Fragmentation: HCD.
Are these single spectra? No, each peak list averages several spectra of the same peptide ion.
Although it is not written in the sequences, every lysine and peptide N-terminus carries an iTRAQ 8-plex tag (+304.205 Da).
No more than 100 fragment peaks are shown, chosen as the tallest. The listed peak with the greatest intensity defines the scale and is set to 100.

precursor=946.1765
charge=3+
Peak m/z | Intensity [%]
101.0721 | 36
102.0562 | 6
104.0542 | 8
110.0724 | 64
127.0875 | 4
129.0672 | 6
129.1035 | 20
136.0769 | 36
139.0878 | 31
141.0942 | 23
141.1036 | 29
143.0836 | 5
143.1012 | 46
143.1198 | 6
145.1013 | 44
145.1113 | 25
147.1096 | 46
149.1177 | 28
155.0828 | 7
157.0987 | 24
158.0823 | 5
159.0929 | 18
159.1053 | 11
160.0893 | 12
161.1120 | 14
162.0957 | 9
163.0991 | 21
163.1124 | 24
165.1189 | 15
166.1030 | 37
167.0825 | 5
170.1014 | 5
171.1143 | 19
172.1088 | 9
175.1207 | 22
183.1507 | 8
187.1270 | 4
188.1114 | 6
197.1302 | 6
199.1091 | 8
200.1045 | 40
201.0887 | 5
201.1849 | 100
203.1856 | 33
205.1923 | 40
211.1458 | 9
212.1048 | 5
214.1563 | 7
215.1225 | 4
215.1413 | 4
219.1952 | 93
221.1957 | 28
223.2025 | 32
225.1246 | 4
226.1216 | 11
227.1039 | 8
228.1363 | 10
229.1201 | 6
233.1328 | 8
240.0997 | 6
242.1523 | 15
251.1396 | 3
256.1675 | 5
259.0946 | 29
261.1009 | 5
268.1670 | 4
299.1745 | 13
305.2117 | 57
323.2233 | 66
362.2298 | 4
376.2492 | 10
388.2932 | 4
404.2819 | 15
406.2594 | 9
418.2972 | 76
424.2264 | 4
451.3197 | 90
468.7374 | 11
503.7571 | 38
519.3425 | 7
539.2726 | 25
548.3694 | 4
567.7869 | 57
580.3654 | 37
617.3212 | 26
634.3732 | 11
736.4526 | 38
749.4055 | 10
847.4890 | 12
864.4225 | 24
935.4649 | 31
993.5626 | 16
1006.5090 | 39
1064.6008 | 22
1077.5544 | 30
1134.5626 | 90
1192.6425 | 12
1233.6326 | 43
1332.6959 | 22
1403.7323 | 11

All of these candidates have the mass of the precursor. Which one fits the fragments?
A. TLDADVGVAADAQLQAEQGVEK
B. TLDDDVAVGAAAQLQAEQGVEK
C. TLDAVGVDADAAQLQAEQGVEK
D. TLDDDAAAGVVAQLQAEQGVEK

Select D (TLDDDAAAGVVAQLQAEQGVEK). In terms of matched b and y ions, the counts are 11 for A, 13 for B, 11 for C and 18 for D.

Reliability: confident
Explained peaks: 101.0721 [immonium Q] | 102.0562 [immonium E] | 200.1045 [AAG internal] | 228.1363 [AGV internal] | 256.1675 [GVV internal] | 299.1745 [VAQ internal] | 305.2117 [tag ion] | 406.2594 [b1] | 451.3197 [y1] | 519.3425 [b2] | 580.3654 [y2] | 634.3732 [b3] | 736.4526 [y4] | 749.4055 [b4] | 847.4890 [y5-NH3] | 864.4225 [b5] | 935.4649 [b6] | 993.5626 [y6] | 1006.5090 [b7] | 1064.6008 [y7] | 1077.5544 [b8] | 1134.5626 [b9] | 1192.6425 [y8] | 1233.6326 [b10] | 1332.6959 [b11] | 1403.7323 [b12]